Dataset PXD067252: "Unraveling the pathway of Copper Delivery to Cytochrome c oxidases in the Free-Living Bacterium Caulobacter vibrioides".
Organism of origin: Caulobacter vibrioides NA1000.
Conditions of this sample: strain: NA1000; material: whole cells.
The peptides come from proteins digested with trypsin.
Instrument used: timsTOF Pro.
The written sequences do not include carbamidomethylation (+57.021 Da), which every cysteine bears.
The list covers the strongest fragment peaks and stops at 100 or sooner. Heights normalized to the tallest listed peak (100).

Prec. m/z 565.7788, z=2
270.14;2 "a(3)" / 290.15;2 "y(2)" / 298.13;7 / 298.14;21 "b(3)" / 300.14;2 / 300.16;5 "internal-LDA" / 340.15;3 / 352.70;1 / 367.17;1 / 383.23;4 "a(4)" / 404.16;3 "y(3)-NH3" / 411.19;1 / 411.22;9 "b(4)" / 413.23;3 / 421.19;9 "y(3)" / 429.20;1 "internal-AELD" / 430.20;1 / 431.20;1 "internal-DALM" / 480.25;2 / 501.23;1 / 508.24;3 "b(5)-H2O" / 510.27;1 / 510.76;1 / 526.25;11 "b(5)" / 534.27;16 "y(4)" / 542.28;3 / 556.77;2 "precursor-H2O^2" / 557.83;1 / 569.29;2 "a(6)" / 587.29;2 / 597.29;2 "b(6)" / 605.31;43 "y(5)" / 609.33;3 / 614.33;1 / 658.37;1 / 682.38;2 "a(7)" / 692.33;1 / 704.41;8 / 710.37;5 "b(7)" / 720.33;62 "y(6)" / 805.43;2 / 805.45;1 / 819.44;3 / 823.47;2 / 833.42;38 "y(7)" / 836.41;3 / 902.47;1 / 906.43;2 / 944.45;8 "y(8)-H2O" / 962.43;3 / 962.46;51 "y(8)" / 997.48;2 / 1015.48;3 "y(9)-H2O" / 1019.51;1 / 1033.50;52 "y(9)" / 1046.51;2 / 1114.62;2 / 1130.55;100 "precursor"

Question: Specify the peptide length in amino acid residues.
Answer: 10 residues long.

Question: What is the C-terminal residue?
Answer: It is arginine (R).

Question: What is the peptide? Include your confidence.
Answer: PAELDALMDR
ID confidence: confident, 99%

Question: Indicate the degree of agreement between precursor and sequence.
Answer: That is an error of -0.6 ppm, since the calculated m/z is 565.7792.

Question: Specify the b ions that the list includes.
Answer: b3, b4, b5, b6 and b7.

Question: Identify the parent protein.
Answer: Glycine cleavage system H protein (gcvH, B8H4V5), residues 102 to 111.